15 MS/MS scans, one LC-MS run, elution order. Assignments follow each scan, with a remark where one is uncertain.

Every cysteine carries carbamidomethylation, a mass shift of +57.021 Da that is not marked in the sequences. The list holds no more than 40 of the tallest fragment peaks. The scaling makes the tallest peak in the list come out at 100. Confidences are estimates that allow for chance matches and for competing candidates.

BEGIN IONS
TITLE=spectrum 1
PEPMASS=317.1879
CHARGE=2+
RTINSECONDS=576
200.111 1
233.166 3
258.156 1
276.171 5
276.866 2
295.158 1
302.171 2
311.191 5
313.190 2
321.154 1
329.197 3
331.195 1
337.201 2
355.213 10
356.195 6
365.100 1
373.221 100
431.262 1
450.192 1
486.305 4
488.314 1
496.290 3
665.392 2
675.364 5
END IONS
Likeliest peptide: unidentified

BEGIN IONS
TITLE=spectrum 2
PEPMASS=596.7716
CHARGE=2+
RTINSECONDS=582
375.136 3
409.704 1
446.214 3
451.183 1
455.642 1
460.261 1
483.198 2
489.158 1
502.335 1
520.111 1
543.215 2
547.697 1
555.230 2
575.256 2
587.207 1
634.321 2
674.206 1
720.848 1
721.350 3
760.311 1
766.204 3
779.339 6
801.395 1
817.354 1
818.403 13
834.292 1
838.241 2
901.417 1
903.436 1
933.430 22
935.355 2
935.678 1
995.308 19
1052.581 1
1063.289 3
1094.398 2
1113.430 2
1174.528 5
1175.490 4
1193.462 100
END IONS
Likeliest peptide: CVDPSSSDAVR - fair, 75%
Peak labels: {"y6": 634.321, "y7": 721.350, "y8": 818.403, "y8(2+)": 409.704, "y9": 933.430, "b3": 375.136}

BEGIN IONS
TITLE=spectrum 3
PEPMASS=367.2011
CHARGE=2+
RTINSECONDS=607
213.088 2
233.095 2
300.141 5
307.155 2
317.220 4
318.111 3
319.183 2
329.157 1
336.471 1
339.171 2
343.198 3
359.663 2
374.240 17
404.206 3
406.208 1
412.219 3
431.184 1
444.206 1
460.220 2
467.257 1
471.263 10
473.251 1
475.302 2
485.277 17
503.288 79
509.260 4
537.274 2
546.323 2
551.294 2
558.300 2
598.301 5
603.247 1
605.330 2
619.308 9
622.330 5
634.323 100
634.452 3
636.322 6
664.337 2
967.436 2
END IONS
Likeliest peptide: VMEGLGK - good, 85%
Peak labels: {"y3": 317.220, "y4": 374.240, "y5": 503.288, "y6": 634.323, "y5-H2O": 485.277, "int. MEG": 318.111}

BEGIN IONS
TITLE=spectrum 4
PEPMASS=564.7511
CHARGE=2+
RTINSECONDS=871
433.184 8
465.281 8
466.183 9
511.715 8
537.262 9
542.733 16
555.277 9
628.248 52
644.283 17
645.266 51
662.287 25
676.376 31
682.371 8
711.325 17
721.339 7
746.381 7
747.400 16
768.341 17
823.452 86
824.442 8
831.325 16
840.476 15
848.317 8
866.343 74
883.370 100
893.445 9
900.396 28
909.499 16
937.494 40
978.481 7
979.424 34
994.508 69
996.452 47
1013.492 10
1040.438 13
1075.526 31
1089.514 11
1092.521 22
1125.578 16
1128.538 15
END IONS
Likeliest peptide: no reliable match

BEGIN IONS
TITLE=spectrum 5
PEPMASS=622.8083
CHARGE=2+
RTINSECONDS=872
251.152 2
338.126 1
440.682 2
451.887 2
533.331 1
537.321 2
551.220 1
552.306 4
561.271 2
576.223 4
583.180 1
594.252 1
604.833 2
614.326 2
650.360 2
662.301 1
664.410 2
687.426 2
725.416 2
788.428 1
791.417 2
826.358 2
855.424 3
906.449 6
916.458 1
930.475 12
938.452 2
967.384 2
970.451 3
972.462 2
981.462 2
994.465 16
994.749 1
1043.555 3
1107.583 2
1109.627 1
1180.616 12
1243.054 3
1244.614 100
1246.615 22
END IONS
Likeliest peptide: HLGIMVGM[Oxidation]DQK - good, 90%
Peak labels: {"y5": 594.252, "y9": 994.465, "b2": 251.152, "b5": 552.306, "b8": 855.424, "b9": 970.451, "y9-CH4SO": 930.475, "y10-CH4SO": 1043.555, "b9-CH4SO": 906.449, "prec": 1244.614}

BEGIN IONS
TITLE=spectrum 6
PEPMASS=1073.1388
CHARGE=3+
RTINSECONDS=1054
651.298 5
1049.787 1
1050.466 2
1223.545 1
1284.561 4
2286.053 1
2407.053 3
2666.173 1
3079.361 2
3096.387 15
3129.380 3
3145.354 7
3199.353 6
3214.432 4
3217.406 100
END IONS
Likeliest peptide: unidentified

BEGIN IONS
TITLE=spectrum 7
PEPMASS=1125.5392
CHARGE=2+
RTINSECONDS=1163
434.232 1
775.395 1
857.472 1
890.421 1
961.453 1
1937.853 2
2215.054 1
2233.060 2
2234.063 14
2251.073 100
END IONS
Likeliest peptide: LTVTAAQTANSCAADGNGIADTK - tentative, 60%
Peak labels: {"y8": 775.395, "y9": 890.421, "y10": 961.453, "b9": 857.472}

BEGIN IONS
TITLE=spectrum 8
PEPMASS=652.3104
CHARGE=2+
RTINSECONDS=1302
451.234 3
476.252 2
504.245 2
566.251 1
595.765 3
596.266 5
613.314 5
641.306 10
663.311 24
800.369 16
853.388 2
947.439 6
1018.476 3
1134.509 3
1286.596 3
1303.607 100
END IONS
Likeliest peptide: LGDAFHPDFER - firm, 99%
Peak labels: {"y3": 451.234, "y5": 663.311, "y6": 800.369, "y7": 947.439, "y8": 1018.476, "y10(2+)": 595.765, "b5": 504.245, "b6": 641.306, "b8": 853.388, "a5": 476.252, "a6": 613.314, "prec": 1303.607, "y10(2+) M+1": 596.266}

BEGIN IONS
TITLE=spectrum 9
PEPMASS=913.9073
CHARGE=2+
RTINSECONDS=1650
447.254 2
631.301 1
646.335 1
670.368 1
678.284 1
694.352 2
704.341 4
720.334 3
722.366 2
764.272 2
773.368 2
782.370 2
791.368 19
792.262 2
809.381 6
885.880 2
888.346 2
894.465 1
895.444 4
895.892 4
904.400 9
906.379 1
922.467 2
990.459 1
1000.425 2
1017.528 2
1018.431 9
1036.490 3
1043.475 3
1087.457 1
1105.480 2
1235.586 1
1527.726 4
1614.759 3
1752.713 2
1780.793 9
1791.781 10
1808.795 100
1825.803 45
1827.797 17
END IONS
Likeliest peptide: unknown

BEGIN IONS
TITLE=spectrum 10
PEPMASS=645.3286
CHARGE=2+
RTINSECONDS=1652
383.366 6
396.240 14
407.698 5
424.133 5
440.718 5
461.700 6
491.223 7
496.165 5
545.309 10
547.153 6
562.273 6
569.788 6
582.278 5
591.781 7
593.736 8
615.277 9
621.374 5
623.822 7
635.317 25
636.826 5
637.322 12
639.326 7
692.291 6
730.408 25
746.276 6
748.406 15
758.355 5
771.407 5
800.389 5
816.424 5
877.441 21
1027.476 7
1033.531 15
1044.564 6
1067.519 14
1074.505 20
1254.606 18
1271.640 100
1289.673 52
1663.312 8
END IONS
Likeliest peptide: QQGVELESIMR - good, 90%
Peak labels: {"y5": 635.317, "y6": 748.406, "y7": 877.441, "y9": 1033.531, "b6-H2O": 637.322, "prec-NH3(2+)": 636.826}

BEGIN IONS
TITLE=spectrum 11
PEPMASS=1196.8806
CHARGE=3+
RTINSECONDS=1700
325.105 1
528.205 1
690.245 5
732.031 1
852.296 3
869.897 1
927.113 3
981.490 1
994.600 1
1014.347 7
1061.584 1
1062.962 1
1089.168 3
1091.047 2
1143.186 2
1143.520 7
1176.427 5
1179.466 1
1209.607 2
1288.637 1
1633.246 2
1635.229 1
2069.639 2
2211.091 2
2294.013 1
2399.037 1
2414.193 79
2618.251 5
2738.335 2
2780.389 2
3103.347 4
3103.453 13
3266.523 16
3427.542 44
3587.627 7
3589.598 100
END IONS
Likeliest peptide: none found

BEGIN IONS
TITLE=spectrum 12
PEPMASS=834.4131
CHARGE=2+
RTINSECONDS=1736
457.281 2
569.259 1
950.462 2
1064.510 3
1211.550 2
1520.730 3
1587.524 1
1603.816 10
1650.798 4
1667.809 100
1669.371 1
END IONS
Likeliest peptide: FPVIM[Oxidation]NPVNAGYSDK - good, 90%
Peak labels: {"y5": 569.259, "y9": 950.462, "y10": 1064.510, "y11": 1211.550, "y14": 1520.730, "b4": 457.281, "prec": 1667.809}

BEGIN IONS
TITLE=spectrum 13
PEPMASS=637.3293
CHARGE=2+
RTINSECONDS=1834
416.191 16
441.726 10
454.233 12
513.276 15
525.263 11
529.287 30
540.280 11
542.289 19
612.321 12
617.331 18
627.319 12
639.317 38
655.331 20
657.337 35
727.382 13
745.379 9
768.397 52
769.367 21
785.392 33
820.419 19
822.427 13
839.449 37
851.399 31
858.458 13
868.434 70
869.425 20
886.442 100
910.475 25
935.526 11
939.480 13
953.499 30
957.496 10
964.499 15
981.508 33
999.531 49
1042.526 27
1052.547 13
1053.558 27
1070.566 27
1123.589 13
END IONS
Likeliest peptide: no peptide assigned

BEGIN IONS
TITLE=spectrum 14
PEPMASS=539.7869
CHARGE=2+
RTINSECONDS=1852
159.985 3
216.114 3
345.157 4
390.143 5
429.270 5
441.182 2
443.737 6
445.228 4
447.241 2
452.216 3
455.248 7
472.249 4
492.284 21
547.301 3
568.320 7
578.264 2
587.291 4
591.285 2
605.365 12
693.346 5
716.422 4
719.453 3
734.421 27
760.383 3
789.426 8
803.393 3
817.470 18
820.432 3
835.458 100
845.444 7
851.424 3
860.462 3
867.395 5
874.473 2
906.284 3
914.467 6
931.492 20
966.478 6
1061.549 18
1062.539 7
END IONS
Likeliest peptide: GWTELTIMK - fair, 70%
Peak labels: {"y4": 492.284, "y5": 605.365, "y6": 734.421, "y7": 835.458, "b3": 345.157, "b5": 587.291, "a2": 216.114, "int. TELT": 445.228}

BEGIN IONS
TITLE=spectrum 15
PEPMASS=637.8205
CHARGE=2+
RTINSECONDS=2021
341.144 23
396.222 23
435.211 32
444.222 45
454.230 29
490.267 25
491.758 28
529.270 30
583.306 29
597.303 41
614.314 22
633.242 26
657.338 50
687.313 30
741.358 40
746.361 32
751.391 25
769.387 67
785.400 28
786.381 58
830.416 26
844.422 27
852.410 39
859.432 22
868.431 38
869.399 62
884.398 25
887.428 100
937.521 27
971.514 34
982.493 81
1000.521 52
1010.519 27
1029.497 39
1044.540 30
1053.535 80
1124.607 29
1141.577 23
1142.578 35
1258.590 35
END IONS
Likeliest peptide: no reliable match

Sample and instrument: The analysed material came from Phytophthora nicotianae. The study asks which membrane proteins of Phytophthora parasitica zoospores could mediate environmental sensing, and whether they are polarized between flagella and cell body. Flagella and cell bodies were separated by vortexing, enriched for membrane proteins, gel-fractionated into bands and analysed by label-free LC-MS/MS in four biological replicates per fraction. Sample details: material: zoospore cell body membrane fraction; time: zoospore stage; medium: V8 liquid medium, then 2% water agar for 7 days, zoospores released in water; extract: membrane-enriched (Mem-PER), SDS-PAGE gel band in-gel tryptic digest. The protease here was trypsin. MS instrument: timsTOF Pro.